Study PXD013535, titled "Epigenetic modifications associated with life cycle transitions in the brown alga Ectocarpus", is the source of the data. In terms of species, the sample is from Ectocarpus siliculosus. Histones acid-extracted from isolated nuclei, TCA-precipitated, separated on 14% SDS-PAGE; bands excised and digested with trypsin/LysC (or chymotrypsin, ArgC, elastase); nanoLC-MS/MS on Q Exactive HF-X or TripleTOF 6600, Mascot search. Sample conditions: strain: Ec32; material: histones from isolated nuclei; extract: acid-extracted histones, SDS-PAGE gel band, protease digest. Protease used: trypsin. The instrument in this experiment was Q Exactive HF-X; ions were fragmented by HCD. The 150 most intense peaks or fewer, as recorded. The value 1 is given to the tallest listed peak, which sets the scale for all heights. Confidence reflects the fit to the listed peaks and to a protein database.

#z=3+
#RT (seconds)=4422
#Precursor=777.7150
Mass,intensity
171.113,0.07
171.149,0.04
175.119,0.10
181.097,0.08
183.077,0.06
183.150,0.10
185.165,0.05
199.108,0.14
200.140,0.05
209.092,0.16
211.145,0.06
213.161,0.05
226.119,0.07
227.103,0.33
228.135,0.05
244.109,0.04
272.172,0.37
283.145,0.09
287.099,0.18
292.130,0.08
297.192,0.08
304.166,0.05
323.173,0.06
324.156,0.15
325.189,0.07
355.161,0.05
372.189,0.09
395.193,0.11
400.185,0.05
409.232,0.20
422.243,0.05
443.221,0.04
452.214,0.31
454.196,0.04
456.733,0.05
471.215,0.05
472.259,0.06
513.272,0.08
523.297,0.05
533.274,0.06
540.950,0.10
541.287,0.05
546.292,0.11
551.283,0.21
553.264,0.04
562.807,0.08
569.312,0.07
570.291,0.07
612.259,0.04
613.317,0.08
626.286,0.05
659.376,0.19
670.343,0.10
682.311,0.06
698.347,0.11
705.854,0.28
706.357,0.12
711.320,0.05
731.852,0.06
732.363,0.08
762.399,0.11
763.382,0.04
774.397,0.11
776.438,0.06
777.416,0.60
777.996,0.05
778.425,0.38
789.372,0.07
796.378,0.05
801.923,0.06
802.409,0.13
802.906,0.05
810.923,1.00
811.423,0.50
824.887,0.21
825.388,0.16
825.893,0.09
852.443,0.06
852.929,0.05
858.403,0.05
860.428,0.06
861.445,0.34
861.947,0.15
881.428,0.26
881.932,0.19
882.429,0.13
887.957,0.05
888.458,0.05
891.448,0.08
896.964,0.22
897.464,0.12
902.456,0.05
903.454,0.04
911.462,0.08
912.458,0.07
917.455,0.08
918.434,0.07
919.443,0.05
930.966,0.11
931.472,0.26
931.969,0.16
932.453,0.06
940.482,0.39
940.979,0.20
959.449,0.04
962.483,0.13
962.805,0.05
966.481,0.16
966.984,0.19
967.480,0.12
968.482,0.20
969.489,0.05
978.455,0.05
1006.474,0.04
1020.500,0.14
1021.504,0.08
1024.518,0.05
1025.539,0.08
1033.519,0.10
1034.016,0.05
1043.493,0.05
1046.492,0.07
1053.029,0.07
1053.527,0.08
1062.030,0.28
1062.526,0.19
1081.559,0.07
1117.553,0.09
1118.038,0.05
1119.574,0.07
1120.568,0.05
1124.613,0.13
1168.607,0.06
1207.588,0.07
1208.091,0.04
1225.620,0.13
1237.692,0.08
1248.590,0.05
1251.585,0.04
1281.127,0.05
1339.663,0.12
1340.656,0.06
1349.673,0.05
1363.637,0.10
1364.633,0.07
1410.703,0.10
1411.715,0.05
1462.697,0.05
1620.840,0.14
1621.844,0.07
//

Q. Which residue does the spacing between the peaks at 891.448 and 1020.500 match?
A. The gap equals 129.052 and corresponds to glutamate (E), which has a residue mass of 129.043.

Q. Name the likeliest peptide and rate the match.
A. GDNIAVIGEVDEVEDASKDLSR (near certain, 99%)

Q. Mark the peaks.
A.
* 175.119 = y_1
* 287.099 = b_3
* 372.189 = a_4
* 400.185 = b_4
* 454.196 = b_5-NH3
* 471.215 = b_5
* 472.259 = y_4-H2O
* 551.283 = y_10-H2O^2
* 553.264 = b_6-NH3
* 570.291 = b_6
* 682.311 = y_12^2
* 731.852 = y_13^2
* 796.378 = y_14^2
* 824.887 = y_15^2
* 825.388 = y_15^2 iso1
* 825.893 = y_15^2 iso2
* 881.428 = y_16^2
* 881.932 = y_16^2 iso1
* 882.429 = y_16^2 iso2
* 891.448 = y_8
* 930.966 = y_17^2
* 966.481 = y_18^2
* 966.984 = y_18^2 iso1
* 967.480 = y_18^2 iso2
* 1020.500 = y_9
* 1021.504 = y_9 iso1
* 1119.574 = y_10
* 1120.568 = y_10 iso1
* 1248.590 = y_11
* 1363.637 = y_12
* 1364.633 = y_12 iso1
* 1462.697 = y_13

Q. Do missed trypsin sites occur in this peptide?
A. 1, namely after K18.